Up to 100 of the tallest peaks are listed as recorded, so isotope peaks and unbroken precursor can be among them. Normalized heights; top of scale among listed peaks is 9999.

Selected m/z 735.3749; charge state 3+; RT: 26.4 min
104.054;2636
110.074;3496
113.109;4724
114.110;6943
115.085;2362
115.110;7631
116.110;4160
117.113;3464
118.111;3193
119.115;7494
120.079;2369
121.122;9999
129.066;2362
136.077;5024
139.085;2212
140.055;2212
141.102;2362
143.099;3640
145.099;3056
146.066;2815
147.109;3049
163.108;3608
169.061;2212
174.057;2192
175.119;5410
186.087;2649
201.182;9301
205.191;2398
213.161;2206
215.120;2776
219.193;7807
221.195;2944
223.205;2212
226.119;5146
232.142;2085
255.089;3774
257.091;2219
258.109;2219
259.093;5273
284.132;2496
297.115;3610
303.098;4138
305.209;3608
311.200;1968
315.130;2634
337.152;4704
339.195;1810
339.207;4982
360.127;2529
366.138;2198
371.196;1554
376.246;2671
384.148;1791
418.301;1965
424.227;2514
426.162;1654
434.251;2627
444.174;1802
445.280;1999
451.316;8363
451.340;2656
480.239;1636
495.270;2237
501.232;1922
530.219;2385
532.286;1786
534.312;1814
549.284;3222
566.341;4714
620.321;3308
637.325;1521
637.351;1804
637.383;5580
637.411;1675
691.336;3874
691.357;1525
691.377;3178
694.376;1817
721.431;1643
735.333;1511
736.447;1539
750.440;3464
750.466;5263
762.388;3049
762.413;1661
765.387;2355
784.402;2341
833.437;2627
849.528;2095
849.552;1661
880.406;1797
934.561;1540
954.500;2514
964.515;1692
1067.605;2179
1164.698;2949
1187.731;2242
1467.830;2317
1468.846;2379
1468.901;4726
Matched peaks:
y1 +K(itraq8) 451.316
y2 +D 566.341
y3 +A 637.383
y4 +L 750.466
y5 +V 849.528
y8 +PQL 1187.731
b1 +(ac)-M 174.057
b2 +E 303.098
b3 +G 360.127
a1 146.066
imm. M 104.054
cleaved tag 305.209
reporter 113.109
reporter 114.110
reporter 115.110
reporter 116.110
reporter 117.113
reporter 118.111
reporter 119.115
reporter 121.122
Interpretation: (ac)-MEGQEGSQQPQLVLADK(itraq8) 99%
Theoretical neutral mass: 2203.1098 Da | Cleavages seen: 9 of 16 | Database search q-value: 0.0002 | Residues whose order the peaks leave open: Q4-Q9, P10-L12

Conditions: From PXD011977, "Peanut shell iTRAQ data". This one is from Arachis hypogaea. Experimental condition: run type: fraction series; material: shell; extract: high-pH reversed-phase peptide fraction; itraq channels: mixed treatment conditions. Protein cleavage by trypsin. Acquired on TripleTOF 5600.